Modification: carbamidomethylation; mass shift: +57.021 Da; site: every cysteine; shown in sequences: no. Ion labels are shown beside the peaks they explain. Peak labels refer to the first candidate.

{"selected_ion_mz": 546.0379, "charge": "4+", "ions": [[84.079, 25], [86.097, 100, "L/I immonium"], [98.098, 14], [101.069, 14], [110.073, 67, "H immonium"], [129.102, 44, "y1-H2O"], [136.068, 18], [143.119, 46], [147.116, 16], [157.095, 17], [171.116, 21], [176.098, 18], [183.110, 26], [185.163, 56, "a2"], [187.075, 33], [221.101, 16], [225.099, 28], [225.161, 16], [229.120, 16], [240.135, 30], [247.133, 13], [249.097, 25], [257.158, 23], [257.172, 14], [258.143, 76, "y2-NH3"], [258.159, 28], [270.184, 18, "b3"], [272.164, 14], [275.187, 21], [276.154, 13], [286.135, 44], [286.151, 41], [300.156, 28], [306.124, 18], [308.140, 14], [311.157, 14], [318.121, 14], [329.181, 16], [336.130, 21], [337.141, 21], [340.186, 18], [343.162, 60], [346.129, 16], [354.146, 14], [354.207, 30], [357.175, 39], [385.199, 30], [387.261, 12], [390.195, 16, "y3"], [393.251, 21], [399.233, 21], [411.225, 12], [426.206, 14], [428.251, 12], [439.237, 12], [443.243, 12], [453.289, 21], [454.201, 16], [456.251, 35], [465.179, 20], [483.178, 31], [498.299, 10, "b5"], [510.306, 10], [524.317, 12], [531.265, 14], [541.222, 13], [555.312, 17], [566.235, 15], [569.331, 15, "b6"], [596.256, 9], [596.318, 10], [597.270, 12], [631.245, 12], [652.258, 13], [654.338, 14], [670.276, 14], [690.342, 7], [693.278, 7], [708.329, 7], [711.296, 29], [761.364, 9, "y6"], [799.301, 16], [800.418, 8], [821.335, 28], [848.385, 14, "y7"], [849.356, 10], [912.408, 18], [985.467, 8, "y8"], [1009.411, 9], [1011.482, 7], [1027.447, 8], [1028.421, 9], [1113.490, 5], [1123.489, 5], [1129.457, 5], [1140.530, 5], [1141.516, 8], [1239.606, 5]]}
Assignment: IVGIDAVVLSTQHSEEIDQK - 90%
Calculated mass: 2180.1325 Da; Mass error: -4.6 ppm; Matched intensity: 22%; Backbone bonds with an ion: 7 of 19; Source protein: S-adenosylmethionine synthase (metK, P0A819); Order not fixed by the main ion series: I1-G3, I4-D5, V7-Q12, E15-I17, D18-K20

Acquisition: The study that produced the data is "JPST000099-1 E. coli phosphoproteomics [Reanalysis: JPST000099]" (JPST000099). The specimen is from Escherichia coli. The enzyme used for digestion was trypsin. Mass spectrometer: TripleTOF 5600.